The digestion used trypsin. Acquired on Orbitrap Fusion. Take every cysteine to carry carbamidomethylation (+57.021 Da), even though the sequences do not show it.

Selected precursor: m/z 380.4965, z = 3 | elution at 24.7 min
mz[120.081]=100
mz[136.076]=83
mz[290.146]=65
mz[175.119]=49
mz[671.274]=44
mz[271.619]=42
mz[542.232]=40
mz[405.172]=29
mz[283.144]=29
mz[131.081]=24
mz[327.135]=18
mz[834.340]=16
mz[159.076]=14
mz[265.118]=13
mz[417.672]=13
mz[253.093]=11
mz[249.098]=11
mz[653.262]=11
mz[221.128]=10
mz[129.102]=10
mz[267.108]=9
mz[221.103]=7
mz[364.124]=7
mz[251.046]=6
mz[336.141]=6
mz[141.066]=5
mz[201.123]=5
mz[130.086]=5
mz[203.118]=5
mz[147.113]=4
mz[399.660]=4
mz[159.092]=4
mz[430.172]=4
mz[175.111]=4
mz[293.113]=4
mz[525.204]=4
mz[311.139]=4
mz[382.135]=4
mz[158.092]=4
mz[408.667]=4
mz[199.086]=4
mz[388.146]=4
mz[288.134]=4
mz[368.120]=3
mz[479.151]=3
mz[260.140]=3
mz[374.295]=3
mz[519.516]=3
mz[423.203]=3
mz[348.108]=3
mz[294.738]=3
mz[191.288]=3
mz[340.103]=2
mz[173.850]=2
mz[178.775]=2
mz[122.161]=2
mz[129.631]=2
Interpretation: GTFYEHDDR
Probability: 99%
Modified residues: none
Calculated mass: 1138.4680 Da
Precursor mass error: -0.2 ppm
Bond coverage: 7 of 8
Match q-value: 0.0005
Neutral mass: 1138.468 Da
Residues whose order the peaks leave open: G1-T2
Marked peaks:
mz[120.081]=100 imm. F
mz[136.076]=83 imm. Y
mz[290.146]=65 y2
mz[175.119]=49 y1
mz[671.274]=44 y5
mz[271.619]=42 y4^2
mz[542.232]=40 y4
mz[405.172]=29 y3
mz[283.144]=29 internal-FY-CO
mz[131.081]=24 a2
mz[327.135]=18 y5-H2O^2
mz[834.340]=16 y6
mz[159.076]=14 b2
mz[265.118]=13 internal-YE-CO
mz[417.672]=13 y6^2
mz[253.093]=11 internal-HD
mz[249.098]=11 internal-EH-H2O
mz[653.262]=11 y5-H2O
mz[221.128]=10 n/a
mz[129.102]=10 n/a
mz[267.108]=9 internal-EH
mz[221.103]=7 n/a
mz[364.124]=7 internal-EHD-H2O
mz[251.046]=6 n/a
mz[336.141]=6 y5^2
mz[141.066]=5 b2-H2O
mz[201.123]=5 n/a
mz[130.086]=5 n/a
mz[203.118]=5 n/a
mz[147.113]=4 n/a
mz[399.660]=4 n/a
mz[159.092]=4 n/a
mz[430.172]=4 internal-YEH
mz[175.111]=4 n/a
mz[293.113]=4 internal-YE
mz[525.204]=4 y4-NH3
mz[311.139]=4 internal-FY
mz[382.135]=4 internal-EHD
mz[158.092]=4 y1-NH3
mz[408.667]=4 y6-H2O^2
mz[199.086]=4 n/a
mz[388.146]=4 y3-NH3
mz[288.134]=4 b3-H2O
mz[368.120]=3 internal-HDD
mz[479.151]=3 n/a
mz[260.140]=3 n/a
mz[374.295]=3 n/a
mz[519.516]=3 n/a
mz[423.203]=3 n/a
mz[348.108]=3 n/a
mz[294.738]=3 n/a
mz[191.288]=3 n/a
mz[340.103]=2 n/a
mz[173.850]=2 n/a
mz[178.775]=2 n/a
mz[122.161]=2 n/a
mz[129.631]=2 n/a